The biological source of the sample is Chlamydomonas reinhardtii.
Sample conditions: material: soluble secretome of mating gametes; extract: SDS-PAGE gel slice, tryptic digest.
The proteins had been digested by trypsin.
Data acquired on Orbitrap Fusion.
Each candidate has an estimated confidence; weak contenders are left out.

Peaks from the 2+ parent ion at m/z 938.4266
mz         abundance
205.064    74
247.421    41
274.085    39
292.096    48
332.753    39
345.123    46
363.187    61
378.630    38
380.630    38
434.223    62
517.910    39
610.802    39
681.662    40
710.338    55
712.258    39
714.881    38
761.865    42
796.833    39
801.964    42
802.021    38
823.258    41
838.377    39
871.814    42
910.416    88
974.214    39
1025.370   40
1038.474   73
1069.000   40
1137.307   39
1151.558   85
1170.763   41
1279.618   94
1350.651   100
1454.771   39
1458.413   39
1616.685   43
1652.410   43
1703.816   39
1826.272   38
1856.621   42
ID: GM[+15.9949]SAYAQLQEAEFASEK [0.99]
Formula: C80H122N20O30S
Precursor error: +1.6 ppm
Cleavages seen: 10 of 16
Observed mass: 1874.839 Da
Annotation:
y3	363.187
y4	434.223
y6	710.338
y8	910.416
y9	1038.474
y10	1151.558
y11	1279.618
y12	1350.651
b2	205.064
b3	292.096
b8	838.377
b3-H2O	274.085
b4-H2O	345.123